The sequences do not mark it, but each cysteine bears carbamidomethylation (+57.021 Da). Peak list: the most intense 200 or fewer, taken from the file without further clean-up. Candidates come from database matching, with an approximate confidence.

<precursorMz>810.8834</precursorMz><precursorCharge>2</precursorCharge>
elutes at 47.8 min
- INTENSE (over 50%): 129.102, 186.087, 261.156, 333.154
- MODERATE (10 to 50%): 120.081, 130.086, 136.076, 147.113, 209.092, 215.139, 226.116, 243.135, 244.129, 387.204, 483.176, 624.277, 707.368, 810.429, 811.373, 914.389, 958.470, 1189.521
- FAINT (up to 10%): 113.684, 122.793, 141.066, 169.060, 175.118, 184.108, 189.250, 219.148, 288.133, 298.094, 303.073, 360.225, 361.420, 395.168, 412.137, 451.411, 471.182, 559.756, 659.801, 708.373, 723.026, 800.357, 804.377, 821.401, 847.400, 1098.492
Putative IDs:
* ANFVACHNPSYVNK | 0.99
Precursor mass error: +0.5 ppm
Matched intensity: 68%
Measured neutral mass: 1619.752 Da
Residues the ladder does not order: A1-N2, P9-S10
Fragment matches: 120.081 -> imm(F), 129.102 -> y1-18, 130.086 -> y1-17, 136.076 -> imm(Y), 147.113 -> y1, 169.060 -> b2-17, 186.087 -> b2, 244.129 -> y2-17, 261.156 -> y2, 298.094 -> CH internal, 333.154 -> b3, 360.225 -> y3, 412.137 -> CHN internal, 483.176 -> ACHN internal, 559.756 -> y9^2, 707.368 -> y6, 708.373 -> y6 13C, 800.357 -> b7, 804.377 -> y7-17, 821.401 -> y7, 914.389 -> b8, 958.470 -> y8, 1098.492 -> b10, 1189.521 -> y10

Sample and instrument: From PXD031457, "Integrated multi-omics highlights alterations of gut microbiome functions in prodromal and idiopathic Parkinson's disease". Experimental condition: organism: human gut metagenome; material: feces. The proteins had been digested by trypsin. The instrument used was Q Exactive HF.